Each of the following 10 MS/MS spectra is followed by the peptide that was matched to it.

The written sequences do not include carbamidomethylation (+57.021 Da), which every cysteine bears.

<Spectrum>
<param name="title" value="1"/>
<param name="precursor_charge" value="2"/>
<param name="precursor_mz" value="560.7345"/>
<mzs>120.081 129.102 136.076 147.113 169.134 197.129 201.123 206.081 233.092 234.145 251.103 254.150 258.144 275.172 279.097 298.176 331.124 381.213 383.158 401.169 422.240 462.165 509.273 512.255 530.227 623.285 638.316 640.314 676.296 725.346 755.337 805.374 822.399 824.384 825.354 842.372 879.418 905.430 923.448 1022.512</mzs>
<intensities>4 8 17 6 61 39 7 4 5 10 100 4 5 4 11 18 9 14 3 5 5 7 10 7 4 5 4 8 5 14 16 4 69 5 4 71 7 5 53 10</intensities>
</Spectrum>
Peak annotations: 120.08 = Imm-F, 129.10 = y1-18, 136.08 = Imm-Y, 147.11 = y1, 234.15 = y2, 251.10 = a2, 279.10 = b2, 331.12 = int(SDQ), 381.21 = y3, 462.17 = int(SDQM), 512.26 = y4, 623.29 = y5-17, 640.31 = y5, 755.34 = y6, 825.35 = y7-17, 842.37 = y7
Candidates:
1) DYSDQMFSK (firm, 99%)
PTMs: none
Error: +0.2 ppm
Cleavages seen: 7 of 8
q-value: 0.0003
Protein match: Phosphatidylinositol-3-phosphatase SAC1 (LOC113494355, A0A7E5VJJ6)
Position in protein: 179-187
Organism: Trichoplusia ni

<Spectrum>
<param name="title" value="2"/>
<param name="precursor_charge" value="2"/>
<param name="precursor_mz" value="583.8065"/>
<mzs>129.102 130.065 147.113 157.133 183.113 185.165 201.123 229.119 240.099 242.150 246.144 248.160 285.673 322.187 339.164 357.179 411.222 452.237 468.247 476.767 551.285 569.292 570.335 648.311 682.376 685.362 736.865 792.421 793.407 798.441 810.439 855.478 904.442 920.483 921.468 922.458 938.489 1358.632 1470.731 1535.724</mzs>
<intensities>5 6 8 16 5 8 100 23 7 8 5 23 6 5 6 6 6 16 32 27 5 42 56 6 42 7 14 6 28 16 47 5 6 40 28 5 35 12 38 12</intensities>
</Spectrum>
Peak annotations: 129.10 = y1-18, 147.11 = y1, 201.12 = a2, 229.12 = b2, 242.15 = int(LQ), 248.16 = y2, 339.16 = b3-18, 357.18 = b3, 411.22 = y3, 468.25 = y4, 551.29 = y5-18, 569.29 = y5, 682.38 = y6, 792.42 = y7-18, 793.41 = y7-17, 810.44 = y7, 920.48 = y8-18, 921.47 = y8-17, 938.49 = y8
Candidates:
1) DLQQLTGYTK (firm, 99%)
PTMs: none
Error: +0.5 ppm
Cleavages seen: 8 of 9
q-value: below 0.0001
Protein match: LYR motif-containing protein 2 (LOC113505776, A0A7E5WU75)
Position in protein: 77-86
Organism: Trichoplusia ni

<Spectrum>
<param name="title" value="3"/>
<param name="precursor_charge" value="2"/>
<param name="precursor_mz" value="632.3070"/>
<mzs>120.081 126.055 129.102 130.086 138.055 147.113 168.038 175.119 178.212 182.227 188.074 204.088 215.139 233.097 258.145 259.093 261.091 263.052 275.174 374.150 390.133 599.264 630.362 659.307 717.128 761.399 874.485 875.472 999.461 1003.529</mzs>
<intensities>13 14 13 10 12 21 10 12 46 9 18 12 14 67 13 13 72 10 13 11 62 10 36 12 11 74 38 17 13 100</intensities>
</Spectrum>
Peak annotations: 129.10 = y1-18, 130.09 = y1-17, 147.11 = y1, 233.10 = a2, 258.15 = y2-17, 259.09 = int(EE), 261.09 = b2, 275.17 = y2, 374.15 = int(MNQ), 390.13 = b3, 630.36 = y5, 761.40 = y6, 874.49 = y7, 1003.53 = y8
Candidates:
1) MEELMNQLQK (firm, 99%)
PTMs: none
Error: -0.4 ppm
Cleavages seen: 6 of 9
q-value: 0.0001
Protein match: Phosducin-like protein (LOC113507826, A0A7E5X070)
Position in protein: 136-145
Organism: Trichoplusia ni

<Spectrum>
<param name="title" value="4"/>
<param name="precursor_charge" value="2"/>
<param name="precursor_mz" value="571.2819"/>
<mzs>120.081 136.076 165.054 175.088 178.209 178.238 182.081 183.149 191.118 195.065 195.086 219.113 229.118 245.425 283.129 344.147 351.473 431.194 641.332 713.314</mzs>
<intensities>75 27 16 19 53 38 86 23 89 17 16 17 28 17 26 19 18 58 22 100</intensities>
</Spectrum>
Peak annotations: 120.08 = Imm-F, 136.08 = Imm-Y, 182.08 = y1, 191.12 = a2, 219.11 = b2, 283.13 = y2, 431.19 = int(PGFE), 641.33 = int(PLPGFE), 713.31 = y6
Candidates:
1) AFPLPGFETY (good, 90%)
PTMs: none
Error: +0.1 ppm
Cleavages seen: 4 of 9
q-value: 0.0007
Protein match: Serine hydroxymethyltransferase (LOC113491873, A0A7E5V9B9)
Position in protein: 507-516
Organism: Trichoplusia ni

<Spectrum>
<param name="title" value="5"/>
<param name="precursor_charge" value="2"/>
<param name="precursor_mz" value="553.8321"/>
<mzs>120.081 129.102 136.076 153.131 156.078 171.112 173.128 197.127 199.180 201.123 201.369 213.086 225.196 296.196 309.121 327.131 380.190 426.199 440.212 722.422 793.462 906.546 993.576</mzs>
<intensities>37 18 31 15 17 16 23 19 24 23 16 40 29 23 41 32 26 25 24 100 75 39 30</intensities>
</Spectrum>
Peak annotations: 120.08 = Imm-F, 173.13 = a2, 201.12 = b2, 296.20 = b3-18, 722.42 = y6, 793.46 = y7, 906.55 = y8, 993.58 = y9
Candidates:
1) LSLASFLISR (good, 90%)
PTMs: none
Error: +0.1 ppm
Cleavages seen: 4 of 9
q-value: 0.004

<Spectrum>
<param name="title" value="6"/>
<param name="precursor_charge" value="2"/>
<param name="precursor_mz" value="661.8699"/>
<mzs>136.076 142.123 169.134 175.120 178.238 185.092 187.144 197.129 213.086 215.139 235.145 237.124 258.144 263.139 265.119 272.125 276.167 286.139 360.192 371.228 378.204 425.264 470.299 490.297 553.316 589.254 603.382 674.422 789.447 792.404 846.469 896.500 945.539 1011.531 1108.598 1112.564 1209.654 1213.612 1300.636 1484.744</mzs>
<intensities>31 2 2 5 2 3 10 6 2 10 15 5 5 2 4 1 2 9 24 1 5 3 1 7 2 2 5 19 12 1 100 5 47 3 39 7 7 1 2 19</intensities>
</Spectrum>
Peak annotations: 136.08 = Imm-Y, 175.12 = y1, 187.14 = a2, 197.13 = b2-18, 215.14 = b2, 235.15 = int(YV-28), 237.12 = int(TY-28), 263.14 = int(YV), 265.12 = int(TY), 272.13 = int(VGD), 276.17 = y2, 360.19 = b3-18, 378.20 = b3, 490.30 = y4, 603.38 = y5, 674.42 = y6, 789.45 = y7, 846.47 = y8, 945.54 = y9, 1108.60 = y10, 1209.65 = y11
Candidates:
1) LTYVGDAITLTR (firm, 99%)
PTMs: none
Error: +0.8 ppm
Cleavages seen: 10 of 11
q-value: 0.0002
Protein match: Uroporphyrinogen decarboxylase (LOC113508348, A0A7E5X401)
Position in protein: 128-139
Organism: Trichoplusia ni

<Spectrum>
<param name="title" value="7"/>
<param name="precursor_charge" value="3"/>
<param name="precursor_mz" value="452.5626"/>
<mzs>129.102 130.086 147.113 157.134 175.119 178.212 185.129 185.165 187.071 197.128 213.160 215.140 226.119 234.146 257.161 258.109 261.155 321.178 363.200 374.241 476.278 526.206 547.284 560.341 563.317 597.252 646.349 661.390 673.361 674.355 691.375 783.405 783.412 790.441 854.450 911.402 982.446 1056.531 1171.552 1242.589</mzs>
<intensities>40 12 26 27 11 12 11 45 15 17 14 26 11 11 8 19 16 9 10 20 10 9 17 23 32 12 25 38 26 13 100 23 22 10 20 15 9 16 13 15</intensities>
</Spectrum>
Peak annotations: 129.10 = y1-18, 130.09 = y1-17, 147.11 = y1, 157.13 = a2, 185.13 = b2, 258.11 = int(ADA), 261.16 = y2, 547.28 = y5, 646.35 = y6, 783.41 = y7, 854.45 = y8, 1056.53 = y10, 1171.55 = y11, 1242.59 = y12
Candidates:
1) IADAMAHVTNANK (firm, 99%)
PTMs: none
Error: -0.3 ppm
Cleavages seen: 9 of 12
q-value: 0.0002
Protein match: N-alpha-acetyltransferase 40 (LOC113498728, A0A7E5W2C7)
Position in protein: 26-38
Organism: Trichoplusia ni

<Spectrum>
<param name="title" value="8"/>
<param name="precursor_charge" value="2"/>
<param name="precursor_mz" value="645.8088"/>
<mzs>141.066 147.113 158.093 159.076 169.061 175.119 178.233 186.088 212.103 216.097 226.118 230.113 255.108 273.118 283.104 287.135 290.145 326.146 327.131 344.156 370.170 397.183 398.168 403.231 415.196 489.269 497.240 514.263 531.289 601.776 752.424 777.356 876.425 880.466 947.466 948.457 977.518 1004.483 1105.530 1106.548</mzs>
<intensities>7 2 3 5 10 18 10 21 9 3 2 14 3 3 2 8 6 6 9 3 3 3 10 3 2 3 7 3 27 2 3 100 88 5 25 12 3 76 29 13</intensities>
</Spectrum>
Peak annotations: 141.07 = int(TG-18), 158.09 = a2, 159.08 = int(TG), 169.06 = b2-17, 175.12 = y1, 186.09 = b2, 212.10 = int(TGA-18), 216.10 = int(NT), 230.11 = int(TGA), 273.12 = y2-17, 287.14 = b3, 290.15 = y2, 326.15 = b4-18, 327.13 = b4-17, 344.16 = b4, 397.18 = b5-18, 398.17 = b5-17, 403.23 = y3, 415.20 = b5, 497.24 = b6-17, 514.26 = b6, 531.29 = y4, 601.78 = y11-17(2+), 777.36 = y6, 876.43 = y7, 947.47 = y8, 1004.48 = y9, 1105.53 = y10
Candidates:
1) ANTGAVMDQLDR (firm, 99%)
PTMs: none
Error: -0.3 ppm
Cleavages seen: 9 of 11
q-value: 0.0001

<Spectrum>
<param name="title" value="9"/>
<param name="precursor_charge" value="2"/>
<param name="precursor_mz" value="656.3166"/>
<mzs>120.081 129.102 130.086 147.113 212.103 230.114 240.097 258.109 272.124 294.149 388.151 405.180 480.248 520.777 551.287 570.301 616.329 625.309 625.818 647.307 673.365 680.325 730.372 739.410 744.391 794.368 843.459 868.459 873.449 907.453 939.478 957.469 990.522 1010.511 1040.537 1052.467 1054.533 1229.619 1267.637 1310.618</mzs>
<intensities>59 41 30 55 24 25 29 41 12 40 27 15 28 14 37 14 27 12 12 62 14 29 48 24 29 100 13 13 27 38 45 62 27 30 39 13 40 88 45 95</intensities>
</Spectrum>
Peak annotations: 120.08 = Imm-F, 129.10 = y1-18, 130.09 = y1-17, 147.11 = y1, 230.11 = a2, 240.10 = b2-18, 258.11 = b2, 294.15 = y2, 388.15 = b3-17, 405.18 = b3, 480.25 = y4, 551.29 = y5, 616.33 = y6-64, 647.31 = parent-18(2+), 680.33 = y6, 730.37 = y7-64, 794.37 = y7, 843.46 = y8-64, 907.45 = y8, 990.52 = y9-64, 1054.53 = y9
Candidates:
1) QEFLNEASVM[Oxidation]K (firm, 99%)
PTMs: oxidation on M10
Error: +0.8 ppm
Cleavages seen: 8 of 10
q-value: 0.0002

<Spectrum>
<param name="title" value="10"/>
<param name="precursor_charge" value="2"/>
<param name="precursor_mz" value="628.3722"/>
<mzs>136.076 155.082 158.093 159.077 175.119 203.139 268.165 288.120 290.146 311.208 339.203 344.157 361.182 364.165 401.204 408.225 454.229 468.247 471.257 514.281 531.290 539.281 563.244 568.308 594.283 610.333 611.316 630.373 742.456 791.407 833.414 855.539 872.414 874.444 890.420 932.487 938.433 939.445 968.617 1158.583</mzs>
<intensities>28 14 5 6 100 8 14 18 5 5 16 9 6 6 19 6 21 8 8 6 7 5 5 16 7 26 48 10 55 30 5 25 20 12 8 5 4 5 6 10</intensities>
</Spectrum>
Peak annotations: 158.09 = y1-17, 159.08 = b2, 175.12 = y1, 288.12 = b3, 401.20 = b4, 514.28 = b5, 742.46 = y7, 855.54 = y8, 968.62 = y9
Candidates:
1) TGELIIGAVINR (good, 90%)
PTMs: none
Error: +0.2 ppm
Cleavages seen: 5 of 11
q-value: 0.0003

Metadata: The study covers Spodoptera frugiperda and Trichoplusia ni. Enzyme: trypsin. The peak lists were processed by MaxQuant, which moves fragments of known charge to their 1+ m/z.